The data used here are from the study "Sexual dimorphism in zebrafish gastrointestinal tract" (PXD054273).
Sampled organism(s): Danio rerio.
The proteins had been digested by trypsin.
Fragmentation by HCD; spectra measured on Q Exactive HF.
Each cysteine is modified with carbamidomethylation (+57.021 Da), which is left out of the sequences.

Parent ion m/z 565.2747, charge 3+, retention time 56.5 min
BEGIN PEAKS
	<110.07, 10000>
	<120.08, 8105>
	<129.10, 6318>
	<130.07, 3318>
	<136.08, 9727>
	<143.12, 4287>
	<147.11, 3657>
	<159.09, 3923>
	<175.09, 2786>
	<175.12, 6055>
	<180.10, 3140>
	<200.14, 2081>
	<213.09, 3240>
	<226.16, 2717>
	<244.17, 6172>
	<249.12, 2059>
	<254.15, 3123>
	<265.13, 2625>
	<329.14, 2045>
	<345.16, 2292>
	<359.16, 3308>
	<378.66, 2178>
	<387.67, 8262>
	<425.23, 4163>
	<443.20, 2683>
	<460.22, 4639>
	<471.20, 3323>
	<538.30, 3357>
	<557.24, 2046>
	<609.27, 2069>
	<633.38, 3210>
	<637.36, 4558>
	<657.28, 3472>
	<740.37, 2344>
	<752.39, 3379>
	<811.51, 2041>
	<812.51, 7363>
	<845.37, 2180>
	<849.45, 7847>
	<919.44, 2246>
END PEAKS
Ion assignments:
110.07	H immonium
136.08	Y immonium
159.09	W immonium
175.12	y(1)
213.09	int(PD)
265.13	b(2)
359.16	b(5)^2
378.66	b(6)-H2O^2
387.67	b(6)^2
425.23	y(7)^2
538.30	y(4)
637.36	y(5)
752.39	y(6)
845.37	b(7)
849.45	y(7)
Peptide: (fo)-VHWEHGAPDVSLYR, probability 0.85
Modified residues: formylation on the N-terminus
Elemental formula: C77H108N22O22
Precursor error: +0.8 ppm
Intensity explained: 46%
Residues whose order the peaks leave open: V1-H2, W3-H5, S11-Y13